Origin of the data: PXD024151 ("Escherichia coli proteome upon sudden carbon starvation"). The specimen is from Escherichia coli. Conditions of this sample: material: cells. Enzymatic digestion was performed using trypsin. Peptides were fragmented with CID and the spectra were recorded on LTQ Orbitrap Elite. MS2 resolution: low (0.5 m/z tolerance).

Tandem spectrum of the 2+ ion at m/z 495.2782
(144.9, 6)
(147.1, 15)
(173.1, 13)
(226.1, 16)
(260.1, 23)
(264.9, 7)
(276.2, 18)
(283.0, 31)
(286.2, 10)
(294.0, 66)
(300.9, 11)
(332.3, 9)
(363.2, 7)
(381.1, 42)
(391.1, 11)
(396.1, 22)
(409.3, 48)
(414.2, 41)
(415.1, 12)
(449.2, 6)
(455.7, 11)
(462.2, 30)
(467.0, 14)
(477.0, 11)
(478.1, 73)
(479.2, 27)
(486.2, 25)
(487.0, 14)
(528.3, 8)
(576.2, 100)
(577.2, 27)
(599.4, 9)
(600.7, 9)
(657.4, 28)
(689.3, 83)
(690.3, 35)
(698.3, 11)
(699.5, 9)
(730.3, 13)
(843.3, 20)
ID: GDKINAMLK, 99%
Mods: none; Elemental formula: C42H76N12O13S; Precursor error: +4.3 ppm; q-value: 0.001; Protein: DNA-directed RNA polymerase subunit beta (rpoB, P0A8V4); Residues: 1125-1133; Neutral mass: 988.542 Da; Specificity: one end was not made by the enzyme; Order taken from the database: G1-D2
Fragment ions: 144.9: a2 | 147.1: y1 | 173.1: b2 | 260.1: y2 | 264.9: b5^2 | 283.0: b3-18 | 391.1: y3 | 396.1: b4-18 | 409.3: y7^2 | 414.2: b4 | 415.1: b4+i | 462.2: y4 | 486.2: parent-18^2 | 528.3: b5 | 576.2: y5 | 577.2: y5+i | 689.3: y6 | 690.3: y6+i | 730.3: b7 | 843.3: b8